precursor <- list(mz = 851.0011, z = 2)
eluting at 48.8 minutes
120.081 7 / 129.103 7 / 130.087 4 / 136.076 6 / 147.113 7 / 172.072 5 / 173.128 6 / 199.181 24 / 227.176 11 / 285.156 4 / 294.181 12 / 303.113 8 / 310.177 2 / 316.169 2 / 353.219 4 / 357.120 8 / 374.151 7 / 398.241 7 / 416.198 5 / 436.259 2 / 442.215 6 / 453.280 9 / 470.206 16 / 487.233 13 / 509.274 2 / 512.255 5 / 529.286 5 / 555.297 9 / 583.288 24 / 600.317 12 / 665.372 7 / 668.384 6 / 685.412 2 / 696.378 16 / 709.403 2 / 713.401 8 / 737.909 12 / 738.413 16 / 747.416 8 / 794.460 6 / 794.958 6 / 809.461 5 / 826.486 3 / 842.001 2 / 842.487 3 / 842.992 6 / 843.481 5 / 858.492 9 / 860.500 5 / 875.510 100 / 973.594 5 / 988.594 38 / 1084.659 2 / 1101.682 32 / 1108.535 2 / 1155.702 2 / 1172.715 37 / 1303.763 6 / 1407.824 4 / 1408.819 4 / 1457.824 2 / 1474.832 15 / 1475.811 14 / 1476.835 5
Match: LIGNMALLPIRSQFK (confident)
PTMs: none; Calculated monoisotopic mass: 1699.9807 Da; Mass error: +4.1 ppm; Cleavages seen: 12 of 14; From protein: Actin-related protein 2/3 complex subunit 3 (ARPC3, O15145); Position in protein: 15-29; Species: Homo sapiens; Measured neutral mass: 1699.988 Da
Ion assignments:
- 147.113: y1
- 294.181: y2
- 509.274: y4
- 665.372: y5
- 875.510: y7
- 988.594: y8
- 1101.682: y9
- 1172.715: y10
- 1303.763: y11
- 709.403: y12(2+)
- 1474.832: y13
- 737.909: y13(2+)
- 794.460: y14(2+)
- 227.176: b2
- 398.241: b4
- 529.286: b5
- 600.317: b6
- 713.401: b7
- 826.486: b8
- 1407.824: b13
- 129.103: y1-H2O
- 130.087: y1-NH3
- 858.492: y7-NH3
- 1084.659: y9-NH3
- 1155.702: y10-NH3
- 512.255: b5-NH3
- 583.288: b6-NH3
- 696.378: b7-NH3
- 809.461: b8-NH3
- 199.181: a2
- 685.412: a7
- 842.001: precursor-H2O(2+)
- 842.487: precursor-NH3(2+)
- 172.072: internal-GN
- 285.156: internal-IGN
- 303.113: internal-GNM
- 316.169: internal-MAL
- 374.151: internal-GNMA
- 416.198: internal-IGNM
- 120.081: immonium F
- 738.413: y13(2+) isotope
- 794.958: y14(2+) isotope
- 1408.819: b13 isotope

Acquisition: In terms of species, the sample is from Homo sapiens. Cleavage enzyme: trypsin. Precursor fragmentation: HCD.